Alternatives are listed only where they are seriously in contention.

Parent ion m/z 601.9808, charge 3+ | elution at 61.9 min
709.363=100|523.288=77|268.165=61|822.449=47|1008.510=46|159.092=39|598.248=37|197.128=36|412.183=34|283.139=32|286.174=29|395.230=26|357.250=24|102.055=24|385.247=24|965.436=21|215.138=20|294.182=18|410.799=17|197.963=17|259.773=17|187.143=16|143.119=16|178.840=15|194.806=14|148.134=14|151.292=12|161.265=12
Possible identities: {"ITAVPANEGEIWGATFK": "confident, 99%"}
Modifications: none
Elemental formula: C83H126N20O25
Calculated monoisotopic mass: 1802.9203 Da
Explained intensity: 82%
Cleavages seen: 9 of 16
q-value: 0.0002
Precursor neutral mass: 1802.921 Da
Order not shown by the fragments: I1-T2, P5-E8, G9-E10, G13-A14, F16-K17
Peak assignments:
709.363=100 y6|523.288=77 y5|268.165=61 b3-H2O|822.449=47 y7|1008.510=46 y9|159.092=39 imm(W)|598.248=37 internal PANEGE|197.128=36 b2-H2O|412.183=34 internal PANE|283.139=32 internal PAN|286.174=29 b3|395.230=26 y3|357.250=24 a4|102.055=24 imm(E)|385.247=24 b4|965.436=21 ?|215.138=20 b2|294.182=18 y2|410.799=17 ?|197.963=17 ?|259.773=17 ?|187.143=16 a2|143.119=16 ?|178.840=15 ?|194.806=14 ?|148.134=14 ?|151.292=12 ?|161.265=12 ?

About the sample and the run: Source species: Arabidopsis thaliana. Recorded for this sample: material: seedlings; time: 1 week old; genotype: gyf-1 complemented with pGYF1-GYF1-GFP; treatment: GFP-Trap pull-down; extract: GFP-Trap immunoprecipitate, on-bead digest. The protein sample was treated with trypsin for digestion. MS instrument: Orbitrap Eclipse | fragmentation: HCD.